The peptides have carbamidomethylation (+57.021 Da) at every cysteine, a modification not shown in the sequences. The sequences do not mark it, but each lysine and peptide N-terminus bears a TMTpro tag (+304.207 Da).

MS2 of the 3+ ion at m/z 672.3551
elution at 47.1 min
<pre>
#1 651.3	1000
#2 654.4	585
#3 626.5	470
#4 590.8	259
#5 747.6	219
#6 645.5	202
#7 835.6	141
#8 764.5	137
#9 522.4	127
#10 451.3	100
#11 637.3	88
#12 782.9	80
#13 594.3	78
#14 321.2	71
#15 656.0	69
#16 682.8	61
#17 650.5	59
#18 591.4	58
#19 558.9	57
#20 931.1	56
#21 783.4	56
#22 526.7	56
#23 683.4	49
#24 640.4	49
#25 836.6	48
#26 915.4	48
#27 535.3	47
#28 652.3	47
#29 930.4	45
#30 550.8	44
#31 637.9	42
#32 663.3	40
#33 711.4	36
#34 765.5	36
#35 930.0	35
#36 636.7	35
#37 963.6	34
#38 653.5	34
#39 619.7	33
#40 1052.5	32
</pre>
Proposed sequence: YNEGM[Oxidation]HQAIEAK
Probability: 0.99
Modifications: oxidation on M5 | Formula: C75[13C]14H141N19[15N]4O27S | Theoretical neutral mass: 2014.0439 Da | Matched intensity: 63% | From protein: Protein translocase subunit SecA (secA, A0A291Q9L4) | Order not fixed by the main ion series: Y1-E3, G4-M5
Fragment matches: 451.3 = y1, 522.4 = y2, 651.3 = y3, 764.5 = y4, 835.6 = y5, 963.6 = y6, 550.8 = y7++, 711.4 = b3, 915.4 = b5, 1052.5 = b6, 526.7 = b6++, 590.8 = b7++, 626.5 = b8++, 682.8 = b9++, 747.6 = b10++, 782.9 = b11++, 683.4 = a3, 652.3 = y3 isotope, 836.6 = y5 isotope

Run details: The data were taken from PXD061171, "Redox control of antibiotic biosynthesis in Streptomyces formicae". The origin of the sample is Streptomyces formicae. Peptides were produced with trypsin as the protease. Data were collected with CID fragmentation on Orbitrap Eclipse. The fragment scans are low resolution (about ±0.5 m/z).